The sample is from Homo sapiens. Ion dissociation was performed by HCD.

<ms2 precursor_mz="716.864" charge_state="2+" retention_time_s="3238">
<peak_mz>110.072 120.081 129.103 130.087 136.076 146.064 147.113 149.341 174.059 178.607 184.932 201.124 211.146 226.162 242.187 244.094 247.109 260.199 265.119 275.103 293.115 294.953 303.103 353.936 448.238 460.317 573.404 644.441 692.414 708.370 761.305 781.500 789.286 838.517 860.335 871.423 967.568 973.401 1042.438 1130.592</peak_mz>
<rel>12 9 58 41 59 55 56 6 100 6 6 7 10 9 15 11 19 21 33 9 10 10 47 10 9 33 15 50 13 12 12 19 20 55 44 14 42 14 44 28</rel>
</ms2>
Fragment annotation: 110.07 -> H immonium, 129.10 -> y1-H2O, 130.09 -> y1-NH3, 136.08 -> Y immonium, 146.06 -> a1, 147.11 -> y1, 174.06 -> b1, 201.12 -> internal-LS, 242.19 -> y2-H2O, 260.20 -> y2, 265.12 -> internal-EY-CO, 275.10 -> a2, 293.12 -> internal-EY, 303.10 -> b2, 460.32 -> y4, 573.40 -> y5, 644.44 -> y6, 781.50 -> y7, 789.29 -> b6, 838.52 -> y8, 860.34 -> b7, 967.57 -> y9, 973.40 -> b8, 1042.44 -> b9-H2O
Suggested sequence: (+42.01)-MEYEGHALSLLK [0.99]
Modified residues: acetylation on the N-terminus
Formula: C64H101N15O20S
Calculated mass: 1431.7068 Da
Share of listed intensity explained: 82%
Cleavages seen: 10 of 11
Taxon: Homo sapiens
Observed mass: 1431.713 Da
Order taken from the database: S9-L10